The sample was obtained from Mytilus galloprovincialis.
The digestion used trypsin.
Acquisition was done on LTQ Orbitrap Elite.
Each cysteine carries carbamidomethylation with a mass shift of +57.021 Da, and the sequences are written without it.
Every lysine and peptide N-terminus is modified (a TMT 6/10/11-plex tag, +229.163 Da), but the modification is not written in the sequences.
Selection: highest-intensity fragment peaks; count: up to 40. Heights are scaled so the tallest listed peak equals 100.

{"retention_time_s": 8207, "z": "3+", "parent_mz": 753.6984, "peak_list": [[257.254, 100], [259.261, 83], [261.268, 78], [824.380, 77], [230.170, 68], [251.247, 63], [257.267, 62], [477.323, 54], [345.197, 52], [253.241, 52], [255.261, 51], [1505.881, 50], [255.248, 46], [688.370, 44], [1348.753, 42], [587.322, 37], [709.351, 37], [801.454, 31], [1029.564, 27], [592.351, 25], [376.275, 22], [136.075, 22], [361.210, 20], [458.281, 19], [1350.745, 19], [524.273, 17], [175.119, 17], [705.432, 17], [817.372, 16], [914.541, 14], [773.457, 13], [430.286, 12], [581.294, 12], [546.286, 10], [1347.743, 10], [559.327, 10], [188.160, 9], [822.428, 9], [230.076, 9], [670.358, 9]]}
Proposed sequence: MYGQDLAADNEIYLEER (99%)
Mods: only the fixed ones | Chemical formula: C95[13C]4H152N23[15N]O34S | Calculated mass: 2258.0728 Da | Precursor error: +0.3 ppm | Intensity explained: 21% | Bond coverage: 8 of 16 | Protein match: Hemicentin (MGAL_10B047027, A0A8B6FU41) | Protein's organism: Mytilus galloprovincialis
Peak annotations:
175.12  y1
546.29  y4
822.43  y6
361.21  b1
524.27  b2
581.29  b3
709.35  b4
824.38  b5
136.08  Y immonium
230.17  tag ion
Further peaks fit a co-eluting peptide: DLETIIDTK, 2+, precursor 753.44. Ions: y1 376.28, b2 458.28, y2 477.32, b3 587.32, y3 592.35, b4 688.37, y4 705.43, b5 801.45, b6 914.54, b7 1029.56